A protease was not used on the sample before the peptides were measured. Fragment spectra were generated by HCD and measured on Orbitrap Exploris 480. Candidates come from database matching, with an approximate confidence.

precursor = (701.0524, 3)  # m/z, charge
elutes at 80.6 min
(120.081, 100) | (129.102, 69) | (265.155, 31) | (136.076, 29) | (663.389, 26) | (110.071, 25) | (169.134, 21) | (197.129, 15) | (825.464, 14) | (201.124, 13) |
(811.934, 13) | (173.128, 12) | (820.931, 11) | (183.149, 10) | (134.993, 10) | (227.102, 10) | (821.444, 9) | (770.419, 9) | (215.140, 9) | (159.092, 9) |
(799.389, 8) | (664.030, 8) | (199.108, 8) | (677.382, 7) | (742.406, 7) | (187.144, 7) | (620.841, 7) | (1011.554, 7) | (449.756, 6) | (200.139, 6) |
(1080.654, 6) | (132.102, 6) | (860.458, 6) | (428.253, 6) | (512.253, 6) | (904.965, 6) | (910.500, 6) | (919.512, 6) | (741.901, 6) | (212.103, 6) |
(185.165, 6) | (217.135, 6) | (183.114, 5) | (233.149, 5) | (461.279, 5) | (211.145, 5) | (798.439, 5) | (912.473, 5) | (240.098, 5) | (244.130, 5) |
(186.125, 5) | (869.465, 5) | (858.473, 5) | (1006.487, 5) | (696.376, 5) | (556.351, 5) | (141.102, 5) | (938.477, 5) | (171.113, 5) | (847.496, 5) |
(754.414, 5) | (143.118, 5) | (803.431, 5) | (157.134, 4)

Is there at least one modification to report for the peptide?
None.

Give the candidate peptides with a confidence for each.
1. KDAIKPNLMQTLEGTPVFV (99%)

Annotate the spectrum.
F immonium = 120.08 | b2-NH3 = 227.10 | b2 = 244.13 | y2 = 265.16 | b4 = 428.25 | y4 = 461.28 | b5 = 556.35 | b11++ = 620.84 | b12++ = 677.38 | b13++ = 741.90 | b13++ isotope = 742.41 | b14++ = 770.42 | b15-H2O++ = 811.93 | b15++ = 820.93 | b16-H2O++ = 860.46 | b16++ = 869.47 | b17-NH3++ = 910.50 | b9 = 1011.55

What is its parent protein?
C-1-tetrahydrofolate synthase, cytoplasmic (MTHFD1, P11586, Homo sapiens), residues 616 to 634 (not unique: other genes encoding it, 1).

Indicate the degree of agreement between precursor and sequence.
Calculated m/z: 701.0502; error: +3.1 ppm.

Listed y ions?
y2 and y4.